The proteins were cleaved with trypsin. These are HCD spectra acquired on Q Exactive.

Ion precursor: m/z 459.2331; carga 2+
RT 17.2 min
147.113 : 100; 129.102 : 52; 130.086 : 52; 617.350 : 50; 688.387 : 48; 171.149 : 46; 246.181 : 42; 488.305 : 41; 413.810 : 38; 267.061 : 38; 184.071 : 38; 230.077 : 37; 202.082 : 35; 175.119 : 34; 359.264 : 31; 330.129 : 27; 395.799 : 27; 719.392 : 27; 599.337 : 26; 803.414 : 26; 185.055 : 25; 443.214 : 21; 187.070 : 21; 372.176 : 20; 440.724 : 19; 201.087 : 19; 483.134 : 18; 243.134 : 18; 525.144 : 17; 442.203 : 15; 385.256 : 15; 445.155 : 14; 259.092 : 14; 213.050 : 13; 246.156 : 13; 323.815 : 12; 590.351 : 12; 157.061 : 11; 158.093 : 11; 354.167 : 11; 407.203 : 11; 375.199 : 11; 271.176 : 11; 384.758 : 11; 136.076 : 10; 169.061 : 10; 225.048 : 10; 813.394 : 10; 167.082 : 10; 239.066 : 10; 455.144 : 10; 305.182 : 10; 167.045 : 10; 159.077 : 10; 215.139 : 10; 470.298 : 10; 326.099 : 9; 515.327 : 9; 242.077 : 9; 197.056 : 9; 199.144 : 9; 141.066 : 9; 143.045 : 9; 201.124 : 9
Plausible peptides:
- NDAEELVK (99%)
Modifications: none
Elemental formula: C38H64N10O16
Theoretical neutral mass: 916.4502 Da
Matched intensity: 48%
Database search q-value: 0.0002
Labelled peaks:
129.10 → y1-H2O
130.09 → y1-NH3
147.11 → y1
202.08 → a2
213.05 → b2-NH3
230.08 → b2
246.18 → y2
330.13 → internal-AEE
354.17 → internal-EEL-H2O
359.26 → y3
372.18 → internal-EEL
443.21 → internal-AEEL
445.16 → internal-DAEE
470.30 → y4-H2O
488.31 → y4
599.34 → y5-H2O
617.35 → y5
688.39 → y6
803.41 → y7